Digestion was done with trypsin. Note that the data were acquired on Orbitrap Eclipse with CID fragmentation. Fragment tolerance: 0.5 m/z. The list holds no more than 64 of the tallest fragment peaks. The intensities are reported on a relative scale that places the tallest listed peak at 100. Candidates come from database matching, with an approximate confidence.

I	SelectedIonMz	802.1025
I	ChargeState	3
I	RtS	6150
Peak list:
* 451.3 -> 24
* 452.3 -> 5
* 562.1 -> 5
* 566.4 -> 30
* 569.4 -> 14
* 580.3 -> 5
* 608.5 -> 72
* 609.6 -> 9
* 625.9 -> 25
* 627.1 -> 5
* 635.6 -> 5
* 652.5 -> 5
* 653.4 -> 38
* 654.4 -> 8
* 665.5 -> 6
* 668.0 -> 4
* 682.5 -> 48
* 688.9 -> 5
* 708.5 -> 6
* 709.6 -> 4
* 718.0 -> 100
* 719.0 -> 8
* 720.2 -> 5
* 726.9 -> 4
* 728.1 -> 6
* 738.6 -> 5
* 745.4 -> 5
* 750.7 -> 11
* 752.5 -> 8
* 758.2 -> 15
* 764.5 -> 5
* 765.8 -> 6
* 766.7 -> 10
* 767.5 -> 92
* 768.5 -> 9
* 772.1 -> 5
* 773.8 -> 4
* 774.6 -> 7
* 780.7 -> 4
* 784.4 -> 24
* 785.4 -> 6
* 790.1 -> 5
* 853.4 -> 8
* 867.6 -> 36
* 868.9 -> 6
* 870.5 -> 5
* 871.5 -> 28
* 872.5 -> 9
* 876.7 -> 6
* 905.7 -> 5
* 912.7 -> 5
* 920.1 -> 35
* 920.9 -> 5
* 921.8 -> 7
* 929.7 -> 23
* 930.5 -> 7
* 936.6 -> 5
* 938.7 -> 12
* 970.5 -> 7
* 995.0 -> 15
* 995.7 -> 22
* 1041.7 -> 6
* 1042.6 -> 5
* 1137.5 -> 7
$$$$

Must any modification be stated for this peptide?
Yes (a TMTpro tag on the N-terminus and a TMTpro tag on K16).

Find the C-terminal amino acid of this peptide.
Lysine (K).

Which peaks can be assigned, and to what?
y1+ 451.3
y2+ 566.4
y3+ 653.4
y4+ 784.4
y5+ 871.5
y6+ 970.5
y7+ 1041.7
b9++ 682.5
b10++ 718.0
b11++ 767.5
b14++ 920.1
y5-H2O+ 853.4
b13-H2O++ 867.6
y1+ 13C 452.3
y3+ 13C 654.4
y4+ 13C 785.4
y5+ 13C 872.5
y7+ 13C 1042.6

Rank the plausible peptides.
- [TMTpro]-DSITTWEILAVSMSDK[TMTpro] (confident, 99%)

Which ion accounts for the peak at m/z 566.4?
The signal at m/z 566.4 corresponds to y2+, namely the last 2 residues (DK), charge 1+.